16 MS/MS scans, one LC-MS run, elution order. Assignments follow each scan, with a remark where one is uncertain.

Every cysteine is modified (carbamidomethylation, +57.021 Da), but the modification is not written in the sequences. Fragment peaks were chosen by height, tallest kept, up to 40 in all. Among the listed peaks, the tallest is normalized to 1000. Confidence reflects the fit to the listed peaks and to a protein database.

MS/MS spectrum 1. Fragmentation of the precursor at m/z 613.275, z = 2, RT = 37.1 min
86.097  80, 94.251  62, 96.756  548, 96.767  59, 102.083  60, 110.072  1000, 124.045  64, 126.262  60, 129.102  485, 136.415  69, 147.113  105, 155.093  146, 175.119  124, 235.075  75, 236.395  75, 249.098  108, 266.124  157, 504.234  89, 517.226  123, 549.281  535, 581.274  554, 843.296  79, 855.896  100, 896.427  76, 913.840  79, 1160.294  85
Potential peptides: no confident match

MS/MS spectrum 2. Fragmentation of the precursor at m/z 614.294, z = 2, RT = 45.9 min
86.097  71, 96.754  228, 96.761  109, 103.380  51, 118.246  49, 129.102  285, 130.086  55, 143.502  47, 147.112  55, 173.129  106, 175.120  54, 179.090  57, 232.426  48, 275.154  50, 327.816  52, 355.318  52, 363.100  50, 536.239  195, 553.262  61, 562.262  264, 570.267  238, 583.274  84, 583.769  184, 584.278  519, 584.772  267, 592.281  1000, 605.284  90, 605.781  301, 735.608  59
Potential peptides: unidentified

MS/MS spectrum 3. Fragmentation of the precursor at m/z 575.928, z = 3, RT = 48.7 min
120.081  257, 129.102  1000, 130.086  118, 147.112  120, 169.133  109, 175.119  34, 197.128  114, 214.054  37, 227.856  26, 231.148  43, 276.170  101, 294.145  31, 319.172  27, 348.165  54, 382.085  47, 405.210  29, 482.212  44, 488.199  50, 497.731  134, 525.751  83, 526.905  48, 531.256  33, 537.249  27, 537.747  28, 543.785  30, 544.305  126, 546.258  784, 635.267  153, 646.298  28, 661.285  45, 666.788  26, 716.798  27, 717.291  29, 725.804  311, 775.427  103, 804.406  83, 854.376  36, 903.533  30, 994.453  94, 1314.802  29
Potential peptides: unknown

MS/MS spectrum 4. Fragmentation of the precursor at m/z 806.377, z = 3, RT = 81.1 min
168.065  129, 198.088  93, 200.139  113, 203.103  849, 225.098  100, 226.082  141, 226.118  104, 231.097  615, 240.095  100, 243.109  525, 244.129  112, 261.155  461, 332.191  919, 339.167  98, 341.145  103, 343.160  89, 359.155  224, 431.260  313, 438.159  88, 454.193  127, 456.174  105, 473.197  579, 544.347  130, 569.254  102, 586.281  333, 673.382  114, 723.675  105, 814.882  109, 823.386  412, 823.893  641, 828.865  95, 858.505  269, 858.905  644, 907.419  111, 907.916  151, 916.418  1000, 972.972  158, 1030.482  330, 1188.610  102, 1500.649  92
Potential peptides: unknown

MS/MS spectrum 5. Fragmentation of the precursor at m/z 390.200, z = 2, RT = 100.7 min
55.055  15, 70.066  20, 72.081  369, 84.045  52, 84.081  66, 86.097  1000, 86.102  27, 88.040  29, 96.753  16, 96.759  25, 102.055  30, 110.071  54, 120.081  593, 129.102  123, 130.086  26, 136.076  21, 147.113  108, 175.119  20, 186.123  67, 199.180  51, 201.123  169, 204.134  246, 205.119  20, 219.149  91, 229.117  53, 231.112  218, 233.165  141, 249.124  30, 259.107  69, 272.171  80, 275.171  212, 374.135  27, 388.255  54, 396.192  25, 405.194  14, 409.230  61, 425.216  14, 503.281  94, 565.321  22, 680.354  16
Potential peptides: {"EFDLAGK": 0.95}
Intensity explained: 70%
Peaks accounted for: immonium E-H2O at 84.045, immonium K-NH3 at 84.081, immonium L/I at 86.097, immonium D at 88.040, a1 at 102.055, immonium F at 120.081, y1-H2O at 129.102, y1-NH3 at 130.086, y1 at 147.113, y2-H2O at 186.123, int. DL-CO at 201.123, y2 at 204.134, int. DL at 229.117, a2 at 249.124, b2-H2O at 259.107, y3 at 275.171, b3-H2O at 374.135, y4 at 388.255, y5 at 503.281

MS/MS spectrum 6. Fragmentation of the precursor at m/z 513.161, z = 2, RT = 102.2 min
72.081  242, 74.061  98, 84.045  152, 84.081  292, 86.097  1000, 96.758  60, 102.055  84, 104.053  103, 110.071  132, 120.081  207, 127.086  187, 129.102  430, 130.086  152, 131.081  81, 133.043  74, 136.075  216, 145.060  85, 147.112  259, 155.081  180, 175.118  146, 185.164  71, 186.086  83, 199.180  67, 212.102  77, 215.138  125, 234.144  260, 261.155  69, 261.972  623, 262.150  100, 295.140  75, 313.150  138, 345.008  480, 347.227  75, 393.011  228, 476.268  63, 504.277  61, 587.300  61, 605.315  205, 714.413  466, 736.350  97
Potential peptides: unidentified

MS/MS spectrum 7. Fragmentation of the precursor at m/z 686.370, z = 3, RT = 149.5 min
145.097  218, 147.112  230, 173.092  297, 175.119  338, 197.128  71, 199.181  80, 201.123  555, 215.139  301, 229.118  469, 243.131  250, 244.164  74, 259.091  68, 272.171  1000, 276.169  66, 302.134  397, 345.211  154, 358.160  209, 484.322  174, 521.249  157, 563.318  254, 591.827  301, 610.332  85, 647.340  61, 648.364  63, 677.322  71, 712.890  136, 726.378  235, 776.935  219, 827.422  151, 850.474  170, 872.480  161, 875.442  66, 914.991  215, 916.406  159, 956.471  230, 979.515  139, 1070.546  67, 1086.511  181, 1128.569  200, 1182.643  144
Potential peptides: none found

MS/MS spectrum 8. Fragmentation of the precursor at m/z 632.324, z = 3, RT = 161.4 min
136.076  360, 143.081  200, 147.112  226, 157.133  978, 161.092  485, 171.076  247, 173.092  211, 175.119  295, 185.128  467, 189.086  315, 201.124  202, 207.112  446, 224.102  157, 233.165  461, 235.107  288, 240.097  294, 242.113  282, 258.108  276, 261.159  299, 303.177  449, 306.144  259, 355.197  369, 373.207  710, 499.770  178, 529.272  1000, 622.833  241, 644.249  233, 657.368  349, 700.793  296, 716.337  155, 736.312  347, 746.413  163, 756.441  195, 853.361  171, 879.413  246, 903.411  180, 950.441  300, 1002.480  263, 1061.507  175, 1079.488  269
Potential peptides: unidentified

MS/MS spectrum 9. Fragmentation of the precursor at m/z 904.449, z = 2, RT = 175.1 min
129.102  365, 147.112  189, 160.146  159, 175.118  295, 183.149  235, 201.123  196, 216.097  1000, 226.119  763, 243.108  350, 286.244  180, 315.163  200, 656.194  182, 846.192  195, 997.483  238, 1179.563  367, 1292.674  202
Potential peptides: none found

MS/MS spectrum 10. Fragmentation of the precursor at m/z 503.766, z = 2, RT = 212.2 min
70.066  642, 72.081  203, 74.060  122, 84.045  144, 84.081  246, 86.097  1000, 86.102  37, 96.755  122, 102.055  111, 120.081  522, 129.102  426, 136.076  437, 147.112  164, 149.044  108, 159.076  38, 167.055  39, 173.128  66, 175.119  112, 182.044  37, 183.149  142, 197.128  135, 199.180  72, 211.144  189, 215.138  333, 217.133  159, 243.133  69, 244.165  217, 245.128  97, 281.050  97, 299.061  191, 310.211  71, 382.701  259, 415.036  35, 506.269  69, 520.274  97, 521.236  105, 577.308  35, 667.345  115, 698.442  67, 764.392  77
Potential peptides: {"ELPFFEPK": 0.75}
Peaks accounted for: immonium P at 70.066, immonium E-H2O at 84.045, immonium K-NH3 at 84.081, immonium L/I at 86.097, a1 at 102.055, immonium F at 120.081, y1-H2O at 129.102, y1 at 147.112, int. LP-CO at 183.149, int. LP at 211.144, a2 at 215.138, int. PF-CO at 217.133, b2 at 243.133, y2 at 244.165, int. PF at 245.128, y6++ at 382.701, y4 at 520.274, int. PFFE at 521.236, y5 at 667.345, y6 at 764.392

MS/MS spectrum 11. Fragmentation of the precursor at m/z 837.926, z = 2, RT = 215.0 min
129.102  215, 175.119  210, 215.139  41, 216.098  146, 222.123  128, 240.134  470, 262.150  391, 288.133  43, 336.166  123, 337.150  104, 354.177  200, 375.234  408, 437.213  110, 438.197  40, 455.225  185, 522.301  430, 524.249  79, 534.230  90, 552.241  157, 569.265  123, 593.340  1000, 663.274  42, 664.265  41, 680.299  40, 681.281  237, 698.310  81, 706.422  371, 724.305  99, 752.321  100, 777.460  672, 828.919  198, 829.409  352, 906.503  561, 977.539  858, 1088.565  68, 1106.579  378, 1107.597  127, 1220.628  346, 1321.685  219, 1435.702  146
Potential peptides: unassigned

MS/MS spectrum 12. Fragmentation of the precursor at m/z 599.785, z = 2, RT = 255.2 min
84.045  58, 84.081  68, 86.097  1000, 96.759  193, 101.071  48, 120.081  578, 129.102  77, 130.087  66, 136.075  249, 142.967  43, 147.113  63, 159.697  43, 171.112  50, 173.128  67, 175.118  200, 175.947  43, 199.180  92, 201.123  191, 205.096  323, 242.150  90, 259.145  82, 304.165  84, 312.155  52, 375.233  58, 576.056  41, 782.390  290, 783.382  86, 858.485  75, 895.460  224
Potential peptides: unknown

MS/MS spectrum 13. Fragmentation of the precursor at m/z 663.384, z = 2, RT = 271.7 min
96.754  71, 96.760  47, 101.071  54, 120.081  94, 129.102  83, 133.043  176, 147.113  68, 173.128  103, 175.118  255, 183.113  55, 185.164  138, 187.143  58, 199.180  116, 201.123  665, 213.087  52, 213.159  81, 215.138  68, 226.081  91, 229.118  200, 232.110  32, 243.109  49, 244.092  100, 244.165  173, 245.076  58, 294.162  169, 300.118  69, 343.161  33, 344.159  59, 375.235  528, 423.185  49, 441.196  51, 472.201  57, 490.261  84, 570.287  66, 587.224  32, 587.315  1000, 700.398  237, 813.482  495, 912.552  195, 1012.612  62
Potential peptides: {"EDITINGLLIPK": 0.30}
Peaks accounted for: y1-H2O at 129.102, y1 at 147.113, y2 at 244.165, b2 at 245.076, b4-H2O at 441.196
Probably co-isolated: DLNENQTCVVILPDSIR (3+), giving y1 at 175.118, b2 at 229.118, b3 at 343.161, y3 at 375.235, b4 at 472.201, y4 at 490.261, y5 at 587.315, y6 at 700.398, y7 at 813.482, y8 at 912.552

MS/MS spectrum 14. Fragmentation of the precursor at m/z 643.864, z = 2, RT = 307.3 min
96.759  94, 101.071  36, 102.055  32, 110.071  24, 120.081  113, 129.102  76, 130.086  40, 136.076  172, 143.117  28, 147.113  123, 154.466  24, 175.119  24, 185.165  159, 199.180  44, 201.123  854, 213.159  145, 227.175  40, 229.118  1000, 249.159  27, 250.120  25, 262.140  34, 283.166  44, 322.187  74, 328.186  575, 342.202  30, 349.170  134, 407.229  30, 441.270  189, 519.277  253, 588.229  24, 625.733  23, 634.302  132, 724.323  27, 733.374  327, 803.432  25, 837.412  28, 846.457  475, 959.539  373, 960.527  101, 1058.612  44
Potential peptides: no confident match

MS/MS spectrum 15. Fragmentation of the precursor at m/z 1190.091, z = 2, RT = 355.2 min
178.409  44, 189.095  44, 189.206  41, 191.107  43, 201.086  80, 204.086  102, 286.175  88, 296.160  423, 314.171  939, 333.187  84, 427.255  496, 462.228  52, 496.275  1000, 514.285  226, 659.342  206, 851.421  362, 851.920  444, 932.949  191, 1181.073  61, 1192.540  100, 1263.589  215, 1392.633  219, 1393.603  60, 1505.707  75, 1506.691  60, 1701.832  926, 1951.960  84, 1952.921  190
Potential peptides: no peptide assigned

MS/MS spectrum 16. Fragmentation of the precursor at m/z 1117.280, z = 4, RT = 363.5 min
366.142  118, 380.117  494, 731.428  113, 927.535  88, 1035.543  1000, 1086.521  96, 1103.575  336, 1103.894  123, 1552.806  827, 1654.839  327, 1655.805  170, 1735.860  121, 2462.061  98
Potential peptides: none found

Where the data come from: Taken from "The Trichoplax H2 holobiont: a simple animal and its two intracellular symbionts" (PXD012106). organism=Trichoplax sp. H2. Proteolysis was carried out with trypsin. Spectra were acquired by HCD fragmentation; the instrument was Q Exactive.